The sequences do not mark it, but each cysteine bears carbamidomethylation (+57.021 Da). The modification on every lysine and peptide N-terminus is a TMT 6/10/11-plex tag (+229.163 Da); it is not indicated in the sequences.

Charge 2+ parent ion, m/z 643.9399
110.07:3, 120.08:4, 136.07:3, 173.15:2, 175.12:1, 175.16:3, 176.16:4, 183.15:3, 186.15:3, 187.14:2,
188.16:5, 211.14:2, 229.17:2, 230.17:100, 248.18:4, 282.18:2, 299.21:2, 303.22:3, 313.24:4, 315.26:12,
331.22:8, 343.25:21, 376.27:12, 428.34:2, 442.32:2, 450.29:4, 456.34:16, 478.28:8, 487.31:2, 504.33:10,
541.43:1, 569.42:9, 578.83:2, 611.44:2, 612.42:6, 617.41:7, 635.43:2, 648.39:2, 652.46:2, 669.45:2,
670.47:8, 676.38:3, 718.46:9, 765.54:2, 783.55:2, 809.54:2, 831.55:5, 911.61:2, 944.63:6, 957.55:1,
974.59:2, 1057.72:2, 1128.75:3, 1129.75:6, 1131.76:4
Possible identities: {"LLLTIQK": "high, 99%"}
Modified residues: only the fixed ones; Elemental formula: C55[13C]8H113N11[15N]2O14; Monoisotopic mass: 1285.8739 Da; Precursor error: -6.7 ppm; Protein match: Histone-lysine N-methyltransferase 2D (Kmt2d, Q6PDK2); Residues the ladder does not order: none
Ion assignments:
230.17,intact tag
315.26,a1
343.25,b1
376.27,y1
428.34,a2
456.34,b2
487.31,y2-17
504.33,y2
541.43,a3
569.42,b3
617.41,y3
635.43,precursor-17^2
652.46,b4-18
670.47,b4
718.46,y4
765.54,b5-18
783.55,b5
831.55,y5
911.61,b6
944.63,y6

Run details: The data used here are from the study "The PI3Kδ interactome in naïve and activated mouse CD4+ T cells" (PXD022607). Organism of origin: Mus musculus. Streptavidin pull-down of p110δ-AviTag or control from lysates; in-gel trypsin digestion; TMT10plex labelling; high-pH reversed-phase fractionation; nLC-MS/MS on Q Exactive Plus with HCD. Protein cleavage by trypsin. MS2 spectra: HCD, acquired on Q Exactive Plus.